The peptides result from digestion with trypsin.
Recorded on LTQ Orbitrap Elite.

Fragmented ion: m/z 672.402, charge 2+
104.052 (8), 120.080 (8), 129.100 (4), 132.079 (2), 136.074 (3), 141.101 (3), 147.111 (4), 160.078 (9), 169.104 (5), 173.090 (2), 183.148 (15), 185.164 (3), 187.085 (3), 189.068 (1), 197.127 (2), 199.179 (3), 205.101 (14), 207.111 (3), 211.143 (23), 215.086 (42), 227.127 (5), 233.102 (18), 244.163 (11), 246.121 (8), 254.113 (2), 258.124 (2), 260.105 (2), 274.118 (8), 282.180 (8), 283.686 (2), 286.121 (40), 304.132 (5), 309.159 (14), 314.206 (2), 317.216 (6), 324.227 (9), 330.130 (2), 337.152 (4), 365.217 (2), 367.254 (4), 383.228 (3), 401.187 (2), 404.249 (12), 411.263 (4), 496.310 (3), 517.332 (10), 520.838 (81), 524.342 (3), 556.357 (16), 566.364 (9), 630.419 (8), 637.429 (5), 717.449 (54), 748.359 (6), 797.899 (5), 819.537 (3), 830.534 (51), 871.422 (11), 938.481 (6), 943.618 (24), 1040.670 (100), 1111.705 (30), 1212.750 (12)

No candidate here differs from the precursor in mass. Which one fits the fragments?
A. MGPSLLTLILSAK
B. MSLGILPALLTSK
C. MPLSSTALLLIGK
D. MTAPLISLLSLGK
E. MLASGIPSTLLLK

D, namely MTAPLISLLSLGK. Count the b and y ions that match: 4 for A, 2 for B, 3 for C, 15 for D and 2 for E.

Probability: 99%
Interpreted peaks:
mz,ion
104.052,Imm-M
129.100,y_1-H2O
147.111,y_1
173.090,int(TA)
183.148,int(PL-CO)
205.101,a_2
211.143,int(PL)
215.086,b_2-H2O
282.180,int(APL)
286.121,b_3-H2O
304.132,b_3
314.206,int(LIS)
317.216,y_3
324.227,int(PLI)
383.228,int(TAPL)
401.187,b_4
404.249,y_4
517.332,y_5
520.838,y_10^2
524.342,int(PLISL)
556.357,y_11^2
630.419,y_6
637.429,int(PLISLL)
717.449,y_7
830.534,y_8
943.618,y_9
1040.670,y_10
1111.705,y_11
1212.750,y_12